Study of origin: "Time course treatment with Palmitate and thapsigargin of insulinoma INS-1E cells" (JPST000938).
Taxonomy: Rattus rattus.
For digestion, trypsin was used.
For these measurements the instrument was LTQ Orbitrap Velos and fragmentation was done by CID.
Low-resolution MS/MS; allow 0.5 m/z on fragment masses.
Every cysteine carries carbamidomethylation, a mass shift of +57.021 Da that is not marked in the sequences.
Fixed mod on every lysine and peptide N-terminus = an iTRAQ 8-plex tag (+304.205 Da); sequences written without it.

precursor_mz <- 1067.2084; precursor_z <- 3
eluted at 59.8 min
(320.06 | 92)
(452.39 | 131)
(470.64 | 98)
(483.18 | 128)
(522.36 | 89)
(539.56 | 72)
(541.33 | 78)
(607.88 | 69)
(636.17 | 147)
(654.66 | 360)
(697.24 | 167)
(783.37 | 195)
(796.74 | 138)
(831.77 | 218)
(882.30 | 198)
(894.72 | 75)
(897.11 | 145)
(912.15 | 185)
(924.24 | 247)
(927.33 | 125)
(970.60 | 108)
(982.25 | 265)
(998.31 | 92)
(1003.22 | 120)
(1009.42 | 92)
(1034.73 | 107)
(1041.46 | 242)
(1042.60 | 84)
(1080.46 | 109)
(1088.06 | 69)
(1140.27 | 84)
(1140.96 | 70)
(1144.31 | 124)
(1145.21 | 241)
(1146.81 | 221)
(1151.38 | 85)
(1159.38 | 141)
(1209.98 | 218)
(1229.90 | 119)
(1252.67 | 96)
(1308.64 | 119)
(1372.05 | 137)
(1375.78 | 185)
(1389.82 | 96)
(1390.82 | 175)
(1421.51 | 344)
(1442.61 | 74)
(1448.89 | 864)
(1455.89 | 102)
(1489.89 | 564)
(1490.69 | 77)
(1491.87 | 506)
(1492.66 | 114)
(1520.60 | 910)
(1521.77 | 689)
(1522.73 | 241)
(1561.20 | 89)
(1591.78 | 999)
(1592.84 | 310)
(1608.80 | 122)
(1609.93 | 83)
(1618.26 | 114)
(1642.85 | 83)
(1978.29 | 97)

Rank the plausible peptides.
M(+15.99)LCEQYYLVAPELEVEEFNAK
Assignment confidence: 0.99

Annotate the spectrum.
b10 1591.78
b9 1520.60
b9+i 1521.77
b7(2+) 654.66
b8 1421.51
b10+i 1592.84
b5 982.25
y6 1041.46
y4 783.37
y5 912.15
a3 697.24
y3 636.17
b16(2+) 1144.31
y11 1608.80
b7 1308.64
b15(2+) 1080.46
y2 522.36
y7 1140.27
y6+i 1042.60
y11+i 1609.93

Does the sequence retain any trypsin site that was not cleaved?
Count: 0.

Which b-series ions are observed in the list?
b5, b7, b8, b9, b10, b15 and b16.

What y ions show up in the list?
y2, y3, y4, y5, y6, y7 and y11.